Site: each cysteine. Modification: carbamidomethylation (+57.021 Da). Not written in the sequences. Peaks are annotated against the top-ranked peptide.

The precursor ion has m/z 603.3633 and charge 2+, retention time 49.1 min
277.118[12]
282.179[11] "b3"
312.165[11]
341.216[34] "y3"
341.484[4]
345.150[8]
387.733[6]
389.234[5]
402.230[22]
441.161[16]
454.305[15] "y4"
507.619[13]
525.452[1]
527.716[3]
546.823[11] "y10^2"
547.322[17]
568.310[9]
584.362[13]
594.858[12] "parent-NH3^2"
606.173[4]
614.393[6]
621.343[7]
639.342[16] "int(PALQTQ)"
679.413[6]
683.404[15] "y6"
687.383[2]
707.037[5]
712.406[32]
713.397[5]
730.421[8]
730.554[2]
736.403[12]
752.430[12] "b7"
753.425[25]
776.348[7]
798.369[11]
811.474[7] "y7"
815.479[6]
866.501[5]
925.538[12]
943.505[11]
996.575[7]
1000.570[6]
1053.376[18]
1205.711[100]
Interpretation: LPALQTQLPPK, probability 0.99
Modified residues: none | Formula: C56H96N14O15 | Precursor mass error: -4.9 ppm | Intensity explained: 23% | Cleavages seen: 6 of 10 | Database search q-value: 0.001 | Order not fixed by the main ion series: P2-A3, T6-Q7, P9-K11

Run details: The protease used was trypsin. Data were collected on timsTOF Pro.